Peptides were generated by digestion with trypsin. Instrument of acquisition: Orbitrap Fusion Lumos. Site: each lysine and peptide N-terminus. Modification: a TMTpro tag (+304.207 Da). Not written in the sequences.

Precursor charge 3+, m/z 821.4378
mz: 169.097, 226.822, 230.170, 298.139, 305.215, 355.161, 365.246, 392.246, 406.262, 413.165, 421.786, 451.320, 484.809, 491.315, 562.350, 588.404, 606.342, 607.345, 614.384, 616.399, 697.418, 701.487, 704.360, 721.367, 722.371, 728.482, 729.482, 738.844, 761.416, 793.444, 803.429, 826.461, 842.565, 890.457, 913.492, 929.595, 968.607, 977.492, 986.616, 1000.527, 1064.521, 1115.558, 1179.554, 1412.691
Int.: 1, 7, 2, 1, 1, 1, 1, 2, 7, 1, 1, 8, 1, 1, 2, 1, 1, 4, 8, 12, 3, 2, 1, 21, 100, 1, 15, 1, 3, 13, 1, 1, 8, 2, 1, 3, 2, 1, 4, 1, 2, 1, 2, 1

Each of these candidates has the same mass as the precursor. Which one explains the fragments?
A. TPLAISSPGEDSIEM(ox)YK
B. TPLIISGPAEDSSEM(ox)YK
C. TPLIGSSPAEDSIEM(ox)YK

Selected: B, TPLIISGPAEDSSEM(ox)YK. The b and y ion matches total 6 for A, 14 for B and 7 for C.

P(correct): 99%
Assignments: y1 at 451.320; y2 at 614.384; y3 at 761.416; y4 at 890.457; y5 at 977.492; y6 at 1064.521; y7 at 1179.554; y10^2+ at 738.844; b1 at 406.262; b3 at 616.399; b4 at 729.482; b5 at 842.565; b6 at 929.595; b7 at 986.616; y3-64 at 697.418; y4-64 at 826.461; y5-64 at 913.492; y6-64 at 1000.527; y7-64 at 1115.558; y10-64 at 1412.691; b7-18 at 968.607; a3 at 588.404; a4 at 701.487; internal-PAE at 298.139; internal-GPAE at 355.161; internal-PAED at 413.165; whole tag at 305.215